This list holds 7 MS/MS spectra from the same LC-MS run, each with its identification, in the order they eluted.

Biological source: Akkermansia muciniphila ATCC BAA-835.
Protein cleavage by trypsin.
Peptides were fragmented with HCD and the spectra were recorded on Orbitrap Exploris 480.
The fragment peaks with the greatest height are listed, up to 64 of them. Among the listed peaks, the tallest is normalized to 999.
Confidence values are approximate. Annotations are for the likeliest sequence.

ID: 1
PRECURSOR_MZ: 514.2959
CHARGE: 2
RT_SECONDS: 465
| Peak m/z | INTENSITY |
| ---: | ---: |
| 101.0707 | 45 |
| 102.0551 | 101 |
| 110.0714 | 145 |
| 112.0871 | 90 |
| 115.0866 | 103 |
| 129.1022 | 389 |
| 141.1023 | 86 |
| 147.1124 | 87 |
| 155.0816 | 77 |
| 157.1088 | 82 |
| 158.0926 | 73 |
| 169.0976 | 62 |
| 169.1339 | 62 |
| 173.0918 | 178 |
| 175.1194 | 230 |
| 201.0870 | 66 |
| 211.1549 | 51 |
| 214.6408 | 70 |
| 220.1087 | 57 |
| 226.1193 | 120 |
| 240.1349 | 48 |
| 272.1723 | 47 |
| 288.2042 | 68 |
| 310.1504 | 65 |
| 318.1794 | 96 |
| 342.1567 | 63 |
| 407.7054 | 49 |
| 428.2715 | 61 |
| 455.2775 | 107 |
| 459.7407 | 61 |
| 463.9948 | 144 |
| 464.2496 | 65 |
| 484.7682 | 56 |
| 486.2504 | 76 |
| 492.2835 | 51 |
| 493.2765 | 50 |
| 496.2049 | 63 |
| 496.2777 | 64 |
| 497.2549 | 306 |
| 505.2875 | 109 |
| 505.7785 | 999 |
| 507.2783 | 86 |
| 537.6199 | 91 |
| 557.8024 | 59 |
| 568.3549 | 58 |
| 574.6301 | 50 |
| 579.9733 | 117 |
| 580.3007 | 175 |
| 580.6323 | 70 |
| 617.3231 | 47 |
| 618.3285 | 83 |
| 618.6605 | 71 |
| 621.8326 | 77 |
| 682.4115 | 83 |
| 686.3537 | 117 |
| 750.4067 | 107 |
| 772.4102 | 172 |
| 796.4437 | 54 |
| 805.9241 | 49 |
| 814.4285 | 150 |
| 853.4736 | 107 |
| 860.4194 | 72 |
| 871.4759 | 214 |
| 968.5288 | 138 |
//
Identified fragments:
parent-NH3 2+	505.7785
y1	175.1194
y8	871.4759
y7	772.4102
parent-H2O 2+	505.2875
b4	455.2775
b8	853.4736
imm. R-NH3	112.0871
b6	682.4115
y1-H2O	157.1088
y1-NH3	158.0926
b5	568.3549
b7	796.4437
imm. Q	101.0707
Shortlist:
#1 RVAQLNNGR (90%)

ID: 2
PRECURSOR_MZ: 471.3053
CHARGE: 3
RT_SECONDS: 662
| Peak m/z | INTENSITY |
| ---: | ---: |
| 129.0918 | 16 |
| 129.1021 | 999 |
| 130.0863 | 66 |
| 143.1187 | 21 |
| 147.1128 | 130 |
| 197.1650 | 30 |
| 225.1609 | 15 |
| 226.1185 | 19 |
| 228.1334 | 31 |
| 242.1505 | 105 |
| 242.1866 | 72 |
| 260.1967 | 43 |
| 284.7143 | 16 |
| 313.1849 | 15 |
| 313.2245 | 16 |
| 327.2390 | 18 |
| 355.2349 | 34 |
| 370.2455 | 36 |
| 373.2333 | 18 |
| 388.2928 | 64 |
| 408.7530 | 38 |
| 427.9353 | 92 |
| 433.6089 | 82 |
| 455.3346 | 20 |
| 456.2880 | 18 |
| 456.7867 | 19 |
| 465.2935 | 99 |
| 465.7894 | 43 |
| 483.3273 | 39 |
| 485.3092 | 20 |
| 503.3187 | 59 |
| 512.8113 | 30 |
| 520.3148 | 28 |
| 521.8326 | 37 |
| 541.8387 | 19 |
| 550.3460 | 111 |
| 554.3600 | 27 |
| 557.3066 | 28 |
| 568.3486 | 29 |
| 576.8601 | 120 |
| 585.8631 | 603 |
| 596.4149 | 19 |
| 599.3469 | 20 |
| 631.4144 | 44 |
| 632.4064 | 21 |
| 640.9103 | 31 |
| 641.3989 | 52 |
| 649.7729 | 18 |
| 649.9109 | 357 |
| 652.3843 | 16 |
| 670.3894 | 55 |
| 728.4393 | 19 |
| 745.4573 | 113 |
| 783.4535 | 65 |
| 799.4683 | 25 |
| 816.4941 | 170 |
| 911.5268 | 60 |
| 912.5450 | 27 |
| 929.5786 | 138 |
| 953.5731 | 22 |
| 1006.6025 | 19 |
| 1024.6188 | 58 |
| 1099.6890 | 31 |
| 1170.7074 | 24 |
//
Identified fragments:
y1-H2O	129.1021
y11 2+	585.8631
y12 2+	649.9109
y7	816.4941
y8	929.5786
y1	147.1128
b11 2+	576.8601
y6	745.4573
y10 2+	550.3460
internal AGI	242.1505
y8 2+	465.2935
y12 3+	433.6089
b2	242.1866
y1-NH3	130.0863
y3	388.2928
y4	503.3187
b10	1024.6188
y12-NH3 2+	641.3989
y5	631.4144
y2	260.1967
b5	483.3273
y7 2+	408.7530
y9 2+	521.8326
b4	370.2455
internal AGIL	355.2349
y12-H2O 2+	640.9103
y10	1099.6890
b10 2+	512.8113
b11-NH3 2+	568.3486
y8-NH3	912.5450
y7-NH3	799.4683
a5	455.3346
y4-H2O	485.3092
y8-H2O 2+ 13C	456.7867
b10-H2O	1006.6025
y10-NH3 2+	541.8387
b6	596.4149
y8-H2O 2+	456.2880
y6 2+	373.2333
b3	313.2245
b2-NH3	225.1609
Shortlist:
#1 IKAGILANKDKIK (99%)

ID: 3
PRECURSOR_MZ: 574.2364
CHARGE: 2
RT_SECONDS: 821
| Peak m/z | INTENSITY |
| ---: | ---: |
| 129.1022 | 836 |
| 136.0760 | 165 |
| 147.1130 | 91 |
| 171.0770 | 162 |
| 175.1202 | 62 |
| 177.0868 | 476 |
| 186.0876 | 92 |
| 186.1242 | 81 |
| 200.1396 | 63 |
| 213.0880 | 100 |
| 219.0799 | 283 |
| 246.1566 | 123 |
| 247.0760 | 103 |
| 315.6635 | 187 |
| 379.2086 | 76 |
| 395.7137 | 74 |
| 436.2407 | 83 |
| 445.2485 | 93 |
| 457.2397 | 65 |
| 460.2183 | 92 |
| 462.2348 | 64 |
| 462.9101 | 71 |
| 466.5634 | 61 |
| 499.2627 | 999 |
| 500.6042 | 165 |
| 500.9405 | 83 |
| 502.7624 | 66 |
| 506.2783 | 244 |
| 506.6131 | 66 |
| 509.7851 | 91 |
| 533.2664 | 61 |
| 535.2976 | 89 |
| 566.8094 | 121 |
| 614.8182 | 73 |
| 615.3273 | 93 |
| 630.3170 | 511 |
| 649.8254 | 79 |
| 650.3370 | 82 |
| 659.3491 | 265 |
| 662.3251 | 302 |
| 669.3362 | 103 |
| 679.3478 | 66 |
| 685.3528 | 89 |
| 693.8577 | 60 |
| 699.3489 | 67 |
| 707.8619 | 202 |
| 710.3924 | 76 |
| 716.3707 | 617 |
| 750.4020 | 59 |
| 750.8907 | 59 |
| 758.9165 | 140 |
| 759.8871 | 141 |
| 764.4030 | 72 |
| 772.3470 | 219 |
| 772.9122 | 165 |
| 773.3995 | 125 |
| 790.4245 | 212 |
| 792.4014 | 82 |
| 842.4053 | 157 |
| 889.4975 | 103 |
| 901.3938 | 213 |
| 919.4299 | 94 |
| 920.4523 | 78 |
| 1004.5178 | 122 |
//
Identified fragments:
y1-H2O	129.1022
a2	219.0799
y7	772.3470
y8	901.3938
imm. Y	136.0760
y6	669.3362
b2	247.0760
y1	147.1130
Shortlist:
#1 DMECACGKYK (90%)
Probably mixed in: QIHVGQESPDPATDAR, charge 3, m/z 574.28; its peaks: y1 175.1202, y2 246.1566, b3 379.2086, y4 462.2348, y5 533.2664, b5 535.2976, y6 630.3170, b7 792.4014, y8 842.4053

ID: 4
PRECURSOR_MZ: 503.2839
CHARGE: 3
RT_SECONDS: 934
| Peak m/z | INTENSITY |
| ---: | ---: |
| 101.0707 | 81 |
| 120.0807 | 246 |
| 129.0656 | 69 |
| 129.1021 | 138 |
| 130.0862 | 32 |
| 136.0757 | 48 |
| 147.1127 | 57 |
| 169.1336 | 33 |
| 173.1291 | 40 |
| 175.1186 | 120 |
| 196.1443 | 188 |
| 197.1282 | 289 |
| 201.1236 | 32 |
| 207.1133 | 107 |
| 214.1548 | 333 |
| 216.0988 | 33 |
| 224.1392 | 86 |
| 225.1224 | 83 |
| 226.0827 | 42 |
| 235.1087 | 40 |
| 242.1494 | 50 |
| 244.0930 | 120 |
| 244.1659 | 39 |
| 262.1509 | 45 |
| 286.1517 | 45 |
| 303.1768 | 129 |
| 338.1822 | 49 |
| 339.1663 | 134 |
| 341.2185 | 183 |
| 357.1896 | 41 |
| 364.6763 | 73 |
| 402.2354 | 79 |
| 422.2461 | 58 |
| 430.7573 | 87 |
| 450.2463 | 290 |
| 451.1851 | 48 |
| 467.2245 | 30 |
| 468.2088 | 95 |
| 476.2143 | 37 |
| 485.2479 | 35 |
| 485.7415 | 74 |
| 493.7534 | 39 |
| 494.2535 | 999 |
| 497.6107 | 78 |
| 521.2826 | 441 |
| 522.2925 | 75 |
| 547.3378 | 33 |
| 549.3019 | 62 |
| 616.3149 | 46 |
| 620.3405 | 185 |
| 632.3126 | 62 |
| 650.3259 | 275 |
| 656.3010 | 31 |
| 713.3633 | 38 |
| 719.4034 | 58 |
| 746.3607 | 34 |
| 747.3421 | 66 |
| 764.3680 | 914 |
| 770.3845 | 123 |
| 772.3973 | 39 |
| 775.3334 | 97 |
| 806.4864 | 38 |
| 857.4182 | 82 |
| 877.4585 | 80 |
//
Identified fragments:
imm. F	120.0807
y6	620.3405
y1-H2O	129.1021
imm. Q	101.0707
y4	402.2354
parent-NH3 3+	497.6107
y5	549.3019
y7	719.4034
y1	147.1127
imm. Y	136.0757
b4	547.3378
y1-NH3	130.0862
Shortlist:
#1 RYKVNQVAFGPTK (90%)
Probably mixed in: QINEAFQR, charge 2, m/z 503.26; its peaks: y1 175.1186, b2 242.1494, y2 303.1768, y3 450.2463, y4 521.2826, y5 650.3259, y6 764.3680, y7 877.4585

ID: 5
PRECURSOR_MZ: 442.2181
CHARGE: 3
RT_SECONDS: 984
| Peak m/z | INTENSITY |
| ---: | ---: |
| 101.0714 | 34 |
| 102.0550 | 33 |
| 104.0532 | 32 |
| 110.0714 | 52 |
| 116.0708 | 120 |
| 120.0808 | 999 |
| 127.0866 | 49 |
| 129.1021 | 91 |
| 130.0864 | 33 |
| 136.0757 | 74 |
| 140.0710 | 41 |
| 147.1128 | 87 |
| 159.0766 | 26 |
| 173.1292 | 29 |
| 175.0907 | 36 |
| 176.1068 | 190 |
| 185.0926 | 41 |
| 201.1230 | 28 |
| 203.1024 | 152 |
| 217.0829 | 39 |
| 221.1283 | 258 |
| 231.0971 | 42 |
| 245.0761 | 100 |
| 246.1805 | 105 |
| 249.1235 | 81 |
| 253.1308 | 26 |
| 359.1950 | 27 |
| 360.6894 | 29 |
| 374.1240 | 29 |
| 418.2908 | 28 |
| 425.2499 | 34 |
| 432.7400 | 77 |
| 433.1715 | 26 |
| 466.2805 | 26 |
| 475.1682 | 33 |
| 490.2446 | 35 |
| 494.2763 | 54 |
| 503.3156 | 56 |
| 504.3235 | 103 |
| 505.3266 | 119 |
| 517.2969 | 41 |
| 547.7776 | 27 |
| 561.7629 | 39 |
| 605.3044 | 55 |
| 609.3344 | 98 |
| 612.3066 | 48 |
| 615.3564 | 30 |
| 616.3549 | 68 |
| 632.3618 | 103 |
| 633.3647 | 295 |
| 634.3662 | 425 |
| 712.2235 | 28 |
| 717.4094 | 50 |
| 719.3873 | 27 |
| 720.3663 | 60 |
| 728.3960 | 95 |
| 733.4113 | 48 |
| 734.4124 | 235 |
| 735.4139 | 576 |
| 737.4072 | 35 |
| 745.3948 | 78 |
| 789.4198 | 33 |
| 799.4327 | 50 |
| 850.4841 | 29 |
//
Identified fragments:
y6	728.3960
imm. H	110.0714
y7	799.4327
y11 2+	612.3066
imm. E	102.0550
b2	159.0766
Shortlist:
#1 TGETHAPDDLIR (85%)

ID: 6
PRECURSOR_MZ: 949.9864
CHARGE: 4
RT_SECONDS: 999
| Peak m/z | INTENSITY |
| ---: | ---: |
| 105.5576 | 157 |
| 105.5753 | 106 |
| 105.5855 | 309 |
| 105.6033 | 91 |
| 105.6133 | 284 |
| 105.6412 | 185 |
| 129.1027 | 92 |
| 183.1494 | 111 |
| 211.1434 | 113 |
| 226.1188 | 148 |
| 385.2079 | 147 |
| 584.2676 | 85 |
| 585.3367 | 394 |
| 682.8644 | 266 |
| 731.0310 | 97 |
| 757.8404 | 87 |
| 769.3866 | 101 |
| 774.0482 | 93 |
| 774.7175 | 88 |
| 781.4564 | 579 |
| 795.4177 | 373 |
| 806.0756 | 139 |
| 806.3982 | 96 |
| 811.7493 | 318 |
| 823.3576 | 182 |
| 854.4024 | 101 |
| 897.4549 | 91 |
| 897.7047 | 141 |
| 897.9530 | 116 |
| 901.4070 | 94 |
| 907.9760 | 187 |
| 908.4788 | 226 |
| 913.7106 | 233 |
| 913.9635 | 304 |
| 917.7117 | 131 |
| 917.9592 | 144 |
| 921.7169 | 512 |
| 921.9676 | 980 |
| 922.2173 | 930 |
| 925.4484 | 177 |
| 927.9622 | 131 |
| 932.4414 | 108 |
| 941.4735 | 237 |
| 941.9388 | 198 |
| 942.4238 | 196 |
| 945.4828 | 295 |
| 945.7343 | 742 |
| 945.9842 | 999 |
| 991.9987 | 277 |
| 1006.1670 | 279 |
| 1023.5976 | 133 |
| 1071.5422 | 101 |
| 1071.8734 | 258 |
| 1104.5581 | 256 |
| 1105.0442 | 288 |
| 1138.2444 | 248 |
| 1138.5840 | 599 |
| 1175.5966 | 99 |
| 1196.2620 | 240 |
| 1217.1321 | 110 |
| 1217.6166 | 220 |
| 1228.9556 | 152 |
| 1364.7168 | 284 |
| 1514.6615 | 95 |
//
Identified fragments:
parent-NH3 4+ 13C	945.9842
y34 4+ 13C	921.9676
y34 4+ 13C2	922.2173
parent-NH3 4+	945.7343
y31 3+ 13C	1138.5840
y8	781.4564
y34 4+	921.7169
y6	585.3367
y15 2+	795.4177
b22 3+	811.7493
parent-H2O 4+	945.4828
y13	1364.7168
b27 3+	1006.1670
b18 2+	991.9987
y13 2+	682.8644
b29 3+ 13C	1071.8734
b20 2+	1104.5581
y31 3+	1138.2444
y33 3+	1196.2620
y17 2+ 13C	908.4788
b34 3+	1217.6166
y17 2+	907.9760
b25 3+	925.4484
b4	385.2079
y33 4+ 13C	897.7047
y10	1023.5976
b17 2+	927.9622
y33 4+ 13C2	897.9530
b2	211.1434
a2	183.1494
b14 2+	769.3866
b29 3+	1071.5422
y1-H2O	129.1027
y33 4+	897.4549
internal PEDNK	584.2676
Shortlist:
#1 LPSSPEKDRLPETSGMEKPQPQPEDNKPVPAAAQK (90%)

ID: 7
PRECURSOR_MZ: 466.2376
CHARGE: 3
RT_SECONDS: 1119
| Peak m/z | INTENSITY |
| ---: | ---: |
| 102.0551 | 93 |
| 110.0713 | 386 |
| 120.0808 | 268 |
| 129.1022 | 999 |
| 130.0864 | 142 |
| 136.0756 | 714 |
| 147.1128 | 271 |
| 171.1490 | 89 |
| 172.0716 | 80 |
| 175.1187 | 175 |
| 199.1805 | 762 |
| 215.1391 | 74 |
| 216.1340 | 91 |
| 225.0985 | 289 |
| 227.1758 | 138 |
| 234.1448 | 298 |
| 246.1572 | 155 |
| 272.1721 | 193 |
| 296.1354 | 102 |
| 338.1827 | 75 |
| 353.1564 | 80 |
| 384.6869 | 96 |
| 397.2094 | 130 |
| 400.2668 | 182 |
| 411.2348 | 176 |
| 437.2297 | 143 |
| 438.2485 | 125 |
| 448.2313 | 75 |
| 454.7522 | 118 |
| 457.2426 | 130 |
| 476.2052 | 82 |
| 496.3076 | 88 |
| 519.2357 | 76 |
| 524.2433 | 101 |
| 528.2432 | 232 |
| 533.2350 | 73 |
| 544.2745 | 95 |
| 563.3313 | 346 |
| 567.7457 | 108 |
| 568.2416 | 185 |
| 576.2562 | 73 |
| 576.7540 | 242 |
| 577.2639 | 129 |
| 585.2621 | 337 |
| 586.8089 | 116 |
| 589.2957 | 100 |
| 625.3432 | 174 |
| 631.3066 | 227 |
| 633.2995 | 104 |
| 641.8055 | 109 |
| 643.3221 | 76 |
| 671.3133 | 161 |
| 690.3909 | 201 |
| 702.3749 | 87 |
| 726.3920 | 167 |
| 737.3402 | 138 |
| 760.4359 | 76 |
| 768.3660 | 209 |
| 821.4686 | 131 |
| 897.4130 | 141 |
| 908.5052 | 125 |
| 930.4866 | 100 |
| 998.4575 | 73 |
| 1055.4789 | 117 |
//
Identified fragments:
imm. Y	136.0756
imm. H	110.0713
y4	563.3313
b2	225.0985
imm. F	120.0808
y2	272.1721
y3	400.2668
y1	175.1187
y5	726.3920
b6	671.3133
y6 2+	437.2297
y9 2+	586.8089
b5	524.2433
y7	930.4866
imm. E	102.0551
a6	643.3221
b3	338.1827
Shortlist:
#1 SHLEGFYYKPR (99%)
Probably mixed in: LLNGTEHSFYSK, charge 3, m/z 465.90; its peaks: y1 147.1128, b2 227.1758, y2 234.1448, y3 397.2094, y4 544.2745, y5 631.3066, y6 768.3660, y7 897.4130, y8 998.4575, y9 1055.4789